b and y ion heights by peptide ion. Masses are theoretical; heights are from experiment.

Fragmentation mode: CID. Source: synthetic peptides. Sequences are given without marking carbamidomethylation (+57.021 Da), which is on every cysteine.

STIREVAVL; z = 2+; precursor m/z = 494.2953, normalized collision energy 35
<peaks>
189.087   17 [b2]
229.640   2 [b4++]
231.170   5 [y2]
302.207   10 [y3]
379.214   5 [b7++]
400.255   100 [y7++]
428.748   45 [b8++]
450.779   5 [y8++]
458.272   89 [b4]
530.318   29 [y5]
686.420   86 [y6]
757.420   20 [b7]
799.504   55 [y7]
856.489   18 [b8]
</peaks>

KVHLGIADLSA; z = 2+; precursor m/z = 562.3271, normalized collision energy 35
<peaks>
177.087   7 [y2]
228.171   1 [b2]
290.171   5 [y3]
365.230   8 [b3]
405.198   2 [y4]
417.745   12 [b8++]
474.287   57 [b9++]
476.235   8 [y5]
478.314   12 [b4]
517.803   100 [b10++]
535.335   3 [b5]
589.319   1 [y6]
646.341   6 [y7]
648.419   25 [b6]
719.456   10 [b7]
759.425   9 [y8]
834.483   24 [b8]
896.484   6 [y9]
947.567   26 [b9]
995.552   2 [y10]
</peaks>

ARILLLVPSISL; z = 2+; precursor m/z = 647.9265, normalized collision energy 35
<peaks>
219.134   3 [y2]
454.314   1 [b4]
516.303   90 [y5]
538.863   5 [b10++]
567.398   3 [b5]
582.379   25 [b11++]
612.408   4 [y11++]
615.371   16 [y6]
680.482   17 [b6]
728.455   2 [y7]
779.550   100 [b7]
841.539   2 [y8]
963.635   2 [b9]
1076.719   12 [b10]
</peaks>

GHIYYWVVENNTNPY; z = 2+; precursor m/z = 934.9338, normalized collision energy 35
<peaks>
279.134   26 [y2]
308.172   2 [b3]
393.177   6 [y3]
471.235   5 [b4]
494.225   1 [y4]
574.282   1 [b9++]
608.267   4 [y5]
634.298   20 [b5]
688.325   2 [b11++]
722.310   12 [y6]
738.849   3 [b12++]
795.870   20 [b13++]
820.378   31 [b6]
844.397   40 [b14++]
851.353   35 [y7]
906.423   3 [y14++]
919.446   60 [b7]
950.421   20 [y8]
1018.515   76 [b8]
1049.490   18 [y9]
1147.557   30 [b9]
1235.569   34 [y10]
1261.600   11 [b10]
1375.643   6 [b11]
1398.632   7 [y11]
1476.691   17 [b12]
1561.696   2 [y12]
1590.734   100 [b13]
</peaks>

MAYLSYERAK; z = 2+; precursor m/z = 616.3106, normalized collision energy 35
<peaks>
203.085   7 [b2]
218.150   2 [y2]
366.148   48 [b3]
374.251   11 [y3]
377.198   2 [y6++]
433.740   5 [y7++]
479.232   6 [b4]
503.294   12 [y4]
507.739   1 [b8++]
515.272   53 [y8++]
550.790   14 [y9++]
566.264   5 [b5]
666.357   31 [y5]
753.389   100 [y6]
858.370   3 [b7]
866.473   38 [y7]
1014.471   4 [b8]
1029.536   16 [y8]
1085.508   8 [b9]
1100.573   4 [y9]
</peaks>

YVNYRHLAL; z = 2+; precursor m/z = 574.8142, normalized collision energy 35
<peaks>
203.139   3 [y2]
263.139   5 [b2]
316.223   3 [y3]
377.182   4 [b3]
417.206   15 [b6++]
443.748   23 [y7++]
453.282   6 [y4]
473.748   68 [b7++]
493.283   9 [y8++]
509.267   100 [b8++]
540.245   1 [b4]
609.383   6 [y5]
696.346   7 [b5]
772.446   8 [y6]
833.405   21 [b6]
886.489   29 [y7]
946.489   6 [b7]
</peaks>

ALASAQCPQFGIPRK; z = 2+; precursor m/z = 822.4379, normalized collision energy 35
<peaks>
256.166   2 [b3]
343.198   4 [b4]
400.267   56 [y3]
414.235   4 [b5]
471.780   2 [y8++]
513.351   6 [y4]
542.293   6 [b6]
551.795   3 [y9++]
570.372   28 [y5]
615.824   5 [y10++]
651.343   14 [y11++]
694.859   34 [y12++]
702.324   13 [b7]
717.441   18 [y6]
730.377   41 [y13++]
749.385   3 [b14++]
786.919   7 [y14++]
799.377   3 [b8]
845.499   4 [y7]
927.435   3 [b9]
942.552   100 [y8]
1074.504   7 [b10]
1102.583   57 [y9]
1131.525   5 [b11]
1230.641   23 [y10]
1244.609   26 [b12]
1301.678   8 [y11]
1388.710   7 [y12]
1459.747   3 [y13]
1497.763   1 [b14]
</peaks>

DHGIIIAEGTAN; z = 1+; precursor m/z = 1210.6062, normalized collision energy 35
<peaks>
423.199   10 [b4]
491.210   1 [y5]
536.283   29 [b5]
649.367   45 [b6]
675.331   5 [y7]
720.404   48 [b7]
788.415   7 [y8]
849.446   75 [b8]
906.468   25 [b9]
958.520   3 [y10]
1007.516   52 [b10]
1078.553   100 [b11]
1095.579   19 [y11]
</peaks>